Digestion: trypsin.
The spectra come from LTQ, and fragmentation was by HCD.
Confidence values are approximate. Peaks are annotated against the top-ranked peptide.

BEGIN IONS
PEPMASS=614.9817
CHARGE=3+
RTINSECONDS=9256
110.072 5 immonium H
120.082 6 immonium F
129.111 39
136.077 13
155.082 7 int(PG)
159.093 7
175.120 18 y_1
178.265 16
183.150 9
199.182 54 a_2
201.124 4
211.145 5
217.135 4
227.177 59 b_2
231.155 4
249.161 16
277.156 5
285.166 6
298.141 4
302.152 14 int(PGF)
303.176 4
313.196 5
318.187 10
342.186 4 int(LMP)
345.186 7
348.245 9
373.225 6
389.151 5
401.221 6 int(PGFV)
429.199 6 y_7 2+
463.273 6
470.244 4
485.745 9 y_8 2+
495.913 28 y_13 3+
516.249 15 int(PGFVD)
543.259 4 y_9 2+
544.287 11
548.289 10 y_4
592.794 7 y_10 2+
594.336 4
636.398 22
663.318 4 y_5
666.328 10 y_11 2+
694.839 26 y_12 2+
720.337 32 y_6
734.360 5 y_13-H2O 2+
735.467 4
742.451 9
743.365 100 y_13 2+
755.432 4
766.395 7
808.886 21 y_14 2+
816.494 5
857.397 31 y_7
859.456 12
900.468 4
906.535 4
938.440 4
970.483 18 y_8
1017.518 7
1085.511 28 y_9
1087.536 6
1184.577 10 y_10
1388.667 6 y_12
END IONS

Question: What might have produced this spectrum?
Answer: LLMPGFVDLHGDMIER
Confidence: firm, 99%